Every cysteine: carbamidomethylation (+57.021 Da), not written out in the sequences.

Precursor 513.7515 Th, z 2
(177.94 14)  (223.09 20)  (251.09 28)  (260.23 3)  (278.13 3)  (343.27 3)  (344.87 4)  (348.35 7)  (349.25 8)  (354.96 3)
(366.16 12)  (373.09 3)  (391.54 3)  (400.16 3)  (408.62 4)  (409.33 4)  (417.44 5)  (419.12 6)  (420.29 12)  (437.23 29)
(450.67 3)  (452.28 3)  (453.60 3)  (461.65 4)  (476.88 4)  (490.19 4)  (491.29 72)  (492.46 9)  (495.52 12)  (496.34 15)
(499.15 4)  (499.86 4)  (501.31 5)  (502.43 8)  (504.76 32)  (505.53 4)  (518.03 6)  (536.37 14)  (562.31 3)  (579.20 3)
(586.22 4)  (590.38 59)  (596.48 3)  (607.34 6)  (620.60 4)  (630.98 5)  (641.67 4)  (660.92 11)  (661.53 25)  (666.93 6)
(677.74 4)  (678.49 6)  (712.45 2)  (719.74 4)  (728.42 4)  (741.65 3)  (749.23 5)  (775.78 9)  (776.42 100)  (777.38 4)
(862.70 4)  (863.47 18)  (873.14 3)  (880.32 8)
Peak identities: a2+ = 223.09; b2+ = 251.09; y2-H2O+ = 260.23; y2+ = 278.13; y3+ = 349.25; b3+ = 366.16; b4-H2O+ = 419.12; y4+ = 420.29; b4+ = 437.23; y5+ = 491.29; y5+ isotope = 492.46; parent-H2O++ = 504.76; b5+ = 536.37; y6+ = 590.38; b6+ = 607.34; y7+ = 661.53; b7+ = 678.49; y8+ = 776.42; y8+ isotope = 777.38; y9+ = 863.47
ID: YSDAVAAAMK (confidence 99%)
Modifications: none
Formula: C44H71N11O15S
Matched intensity: 68%
Bonds covered: 8 of 9
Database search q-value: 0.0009
Measured neutral mass: 1025.488 Da
Order taken from the database: M9-K10

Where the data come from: Cells harvested by centrifugation; 100 µg total protein digested per sample; peptides separated into eight fractions, each analysed by LC-MS/MS on LTQ Orbitrap Elite. The sample: organism: Thraustochytrium sp; strain: ATCC 26185; material: cells; treatment: NaCl 0 g/L. The protein sample was treated with trypsin for digestion. Fragmentation = CID. Low-resolution MS/MS; allow 0.5 m/z on fragment masses.